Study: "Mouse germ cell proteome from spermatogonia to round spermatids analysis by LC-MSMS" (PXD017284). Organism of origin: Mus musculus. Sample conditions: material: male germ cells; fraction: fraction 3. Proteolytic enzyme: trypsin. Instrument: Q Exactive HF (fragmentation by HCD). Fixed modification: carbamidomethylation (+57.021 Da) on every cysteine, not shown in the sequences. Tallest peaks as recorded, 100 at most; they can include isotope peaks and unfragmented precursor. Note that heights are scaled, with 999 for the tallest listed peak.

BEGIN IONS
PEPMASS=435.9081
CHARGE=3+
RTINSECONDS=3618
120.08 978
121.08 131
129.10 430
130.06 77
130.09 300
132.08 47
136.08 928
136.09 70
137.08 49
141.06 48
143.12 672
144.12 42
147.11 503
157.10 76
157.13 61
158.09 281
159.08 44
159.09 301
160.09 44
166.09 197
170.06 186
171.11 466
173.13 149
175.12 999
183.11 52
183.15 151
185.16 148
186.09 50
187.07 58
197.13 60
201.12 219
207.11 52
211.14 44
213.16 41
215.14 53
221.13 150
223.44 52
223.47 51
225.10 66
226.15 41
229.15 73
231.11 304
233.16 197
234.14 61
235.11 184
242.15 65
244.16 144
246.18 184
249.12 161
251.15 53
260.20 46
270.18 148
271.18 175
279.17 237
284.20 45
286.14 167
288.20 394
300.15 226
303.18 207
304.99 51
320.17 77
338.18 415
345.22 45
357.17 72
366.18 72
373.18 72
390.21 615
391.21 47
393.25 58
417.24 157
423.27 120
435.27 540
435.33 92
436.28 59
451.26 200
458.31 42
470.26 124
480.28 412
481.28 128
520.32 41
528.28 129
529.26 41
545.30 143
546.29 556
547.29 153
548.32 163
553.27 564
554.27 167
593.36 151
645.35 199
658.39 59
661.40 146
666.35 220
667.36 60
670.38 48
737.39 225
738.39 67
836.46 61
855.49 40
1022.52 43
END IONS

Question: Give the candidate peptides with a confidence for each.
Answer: AVLGEVALYSGAR
Est. probability: 0.99
Runners-up: none

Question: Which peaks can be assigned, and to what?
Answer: y1+ 175.12, y3+ 303.18, y4+ 390.21, y5+ 553.27, y6+ 666.35, y7+ 737.39, y8+ 836.46, y10+ 1022.52, b2+ 171.11, b3+ 284.20, b5+ 470.26, y1-NH3+ 158.09, y4-NH3+ 373.18, a2+ 143.12, VLG internal 270.18, LGE internal 300.15, GEVA internal 357.17, imm(Y) 136.08, imm(Y) isotope 137.08, a2+ isotope 144.12, y5+ isotope 554.27, y6+ isotope 667.36, y7+ isotope 738.39
Likely co-fragmented peptide: ISHLPLVEELR, charge 3, m/z 435.92; its peaks: b2+ 201.12, y2+ 288.20, b3+ 338.18, y3+ 417.24, b4+ 451.26, y4+ 546.29, b5+ 548.32, y5+ 645.35, b6+ 661.40, y7+ 855.49